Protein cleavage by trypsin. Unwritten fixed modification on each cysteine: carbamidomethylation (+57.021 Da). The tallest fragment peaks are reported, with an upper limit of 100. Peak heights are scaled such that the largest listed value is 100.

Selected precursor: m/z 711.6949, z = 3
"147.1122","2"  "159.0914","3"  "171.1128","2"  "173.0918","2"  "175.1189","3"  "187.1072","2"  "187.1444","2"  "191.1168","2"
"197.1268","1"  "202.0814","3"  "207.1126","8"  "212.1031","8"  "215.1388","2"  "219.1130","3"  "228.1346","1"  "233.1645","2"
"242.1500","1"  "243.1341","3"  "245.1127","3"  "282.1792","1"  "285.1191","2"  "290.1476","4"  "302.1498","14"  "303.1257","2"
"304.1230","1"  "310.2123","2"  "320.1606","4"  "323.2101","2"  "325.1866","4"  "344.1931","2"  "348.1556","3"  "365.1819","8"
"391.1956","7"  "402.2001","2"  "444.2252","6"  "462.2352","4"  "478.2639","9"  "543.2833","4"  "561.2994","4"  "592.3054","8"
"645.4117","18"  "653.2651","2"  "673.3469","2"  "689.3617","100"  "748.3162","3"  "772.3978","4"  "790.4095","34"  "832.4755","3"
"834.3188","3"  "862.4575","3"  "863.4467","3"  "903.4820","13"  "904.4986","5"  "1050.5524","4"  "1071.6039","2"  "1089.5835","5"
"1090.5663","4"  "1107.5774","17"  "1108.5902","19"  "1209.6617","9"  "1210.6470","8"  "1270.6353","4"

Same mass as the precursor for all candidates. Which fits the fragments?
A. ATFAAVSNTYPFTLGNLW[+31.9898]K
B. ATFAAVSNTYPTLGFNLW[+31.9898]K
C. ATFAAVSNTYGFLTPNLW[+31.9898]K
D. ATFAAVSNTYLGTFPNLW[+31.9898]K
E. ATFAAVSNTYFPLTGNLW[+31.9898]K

C, which is ATFAAVSNTYGFLTPNLW[+31.9898]K.

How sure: fairly high, 90%
Peaks accounted for:
- 689.3617: y5
- 790.4095: y6
- 1108.5902: y9 isotope
- 1107.5774: y9
- 302.1498: b3-H2O
- 903.4820: y7
- 478.2639: y3
- 365.1819: y2
- 592.3054: y4
- 212.1031: int(PN)
- 391.1956: b4
- 444.2252: b5-H2O
- 1089.5835: y9-H2O
- 561.2994: b6
- 462.2352: b5
- 1270.6353: y10
- 772.3978: y6-H2O
- 290.1476: int(FAA)
- 1090.5663: y9-NH3
- 325.1866: int(PNL)
- 1050.5524: y8
- 320.1606: b3
- 543.2833: b6-H2O
- 159.0914: imm(W)
- 348.1556: y2-NH3
- 219.1130: int(FA)
- 202.0814: int(SN)
- 285.1191: int(SNT-H2O)
- 303.1257: int(SNT)
- 173.0918: b2
- 171.1128: int(AV)
- 215.1388: int(LT)
- 147.1122: y1
- 187.1444: int(LT-CO)
- 187.1072: int(VS)
- 191.1168: int(FA-CO)
- 228.1346: int(NL)
- 242.1500: int(AAV)
- 197.1268: int(LT-H2O)